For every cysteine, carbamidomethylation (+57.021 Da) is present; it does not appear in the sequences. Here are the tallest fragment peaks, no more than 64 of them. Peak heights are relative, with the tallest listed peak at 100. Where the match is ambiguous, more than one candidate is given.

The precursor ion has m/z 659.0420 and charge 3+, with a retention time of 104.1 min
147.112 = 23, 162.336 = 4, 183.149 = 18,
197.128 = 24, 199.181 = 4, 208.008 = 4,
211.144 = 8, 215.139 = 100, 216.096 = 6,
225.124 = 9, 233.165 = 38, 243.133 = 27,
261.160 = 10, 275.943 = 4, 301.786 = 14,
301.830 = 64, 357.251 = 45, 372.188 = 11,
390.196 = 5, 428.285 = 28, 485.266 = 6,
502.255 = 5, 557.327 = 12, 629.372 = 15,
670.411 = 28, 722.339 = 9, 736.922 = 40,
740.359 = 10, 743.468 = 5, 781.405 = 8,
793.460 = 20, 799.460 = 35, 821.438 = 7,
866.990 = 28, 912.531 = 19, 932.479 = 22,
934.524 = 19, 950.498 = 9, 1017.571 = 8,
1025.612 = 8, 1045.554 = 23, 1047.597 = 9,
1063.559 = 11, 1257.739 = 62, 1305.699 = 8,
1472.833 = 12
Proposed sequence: unknown
Neutral mass: 1974.104 Da

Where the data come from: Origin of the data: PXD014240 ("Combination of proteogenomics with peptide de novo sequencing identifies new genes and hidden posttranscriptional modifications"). The material is from Sordaria macrospora. Experimental condition: strain: R19027 (wild type); genotype: wild type; genome: PRJNA391581; material: mycelium; time: 7 days; medium: BMM liquid medium; method: trypsin digestion, pH 8. Digestion enzyme: trypsin.